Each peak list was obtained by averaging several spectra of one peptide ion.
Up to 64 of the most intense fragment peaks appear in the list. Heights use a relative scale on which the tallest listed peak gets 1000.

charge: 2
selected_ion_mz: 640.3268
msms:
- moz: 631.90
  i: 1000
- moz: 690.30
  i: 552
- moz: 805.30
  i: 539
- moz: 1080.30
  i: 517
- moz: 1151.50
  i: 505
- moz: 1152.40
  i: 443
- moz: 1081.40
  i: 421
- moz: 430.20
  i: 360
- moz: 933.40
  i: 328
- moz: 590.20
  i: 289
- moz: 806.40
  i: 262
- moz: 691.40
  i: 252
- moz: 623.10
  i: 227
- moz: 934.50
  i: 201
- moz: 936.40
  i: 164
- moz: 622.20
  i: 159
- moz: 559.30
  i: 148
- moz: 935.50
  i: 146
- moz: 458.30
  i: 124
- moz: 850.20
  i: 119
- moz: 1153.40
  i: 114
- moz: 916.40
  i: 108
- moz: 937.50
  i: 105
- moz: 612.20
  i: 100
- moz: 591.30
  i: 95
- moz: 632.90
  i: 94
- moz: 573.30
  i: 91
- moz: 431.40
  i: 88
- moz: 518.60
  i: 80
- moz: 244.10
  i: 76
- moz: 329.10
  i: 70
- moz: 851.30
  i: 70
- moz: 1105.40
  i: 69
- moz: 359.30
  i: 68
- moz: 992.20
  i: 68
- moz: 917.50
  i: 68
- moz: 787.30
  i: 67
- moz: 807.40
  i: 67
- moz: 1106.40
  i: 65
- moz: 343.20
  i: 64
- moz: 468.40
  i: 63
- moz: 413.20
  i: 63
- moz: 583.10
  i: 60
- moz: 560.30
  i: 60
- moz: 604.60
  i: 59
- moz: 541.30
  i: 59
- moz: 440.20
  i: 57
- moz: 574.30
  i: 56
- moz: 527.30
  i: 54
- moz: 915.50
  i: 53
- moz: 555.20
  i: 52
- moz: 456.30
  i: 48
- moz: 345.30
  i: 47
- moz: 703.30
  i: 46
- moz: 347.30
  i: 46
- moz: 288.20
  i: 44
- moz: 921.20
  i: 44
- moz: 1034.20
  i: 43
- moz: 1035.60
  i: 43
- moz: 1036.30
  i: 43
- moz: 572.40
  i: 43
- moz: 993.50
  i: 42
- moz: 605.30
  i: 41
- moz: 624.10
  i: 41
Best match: KAFQDMEAALR, 99%
Modified residues: none | Matched intensity: 63% | Cleavages seen: 10 of 10 | Taxon: Escherichia coli | Order not shown by the fragments: none
Ions assigned: 288.20 y2; 329.10 b3-H2O; 359.30 y3; 413.20 y4-NH3; 430.20 y4; 431.40 y4 isotope; 458.30 b4-NH3 or y8-H2O++; 541.30 y5-H2O; 559.30 y5; 560.30 y5 isotope; 590.20 b5; 591.30 b5 isotope; 690.30 y6; 691.40 y6 isotope; 703.30 b6-H2O; 787.30 y7-H2O; 805.30 y7; 806.40 y7 isotope; 850.20 b7; 851.30 b7 isotope; 916.40 y8-NH3; 917.50 y8-NH3 isotope; 921.20 b8; 933.40 y8; 934.50 y8 isotope; 1080.30 y9; 1081.40 y9 isotope; 1105.40 b10; 1151.50 y10; 1152.40 y10 isotope

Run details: Sample from Escherichia coli. Frag. method: CID. Fragment m/z values are accurate only to about 0.5.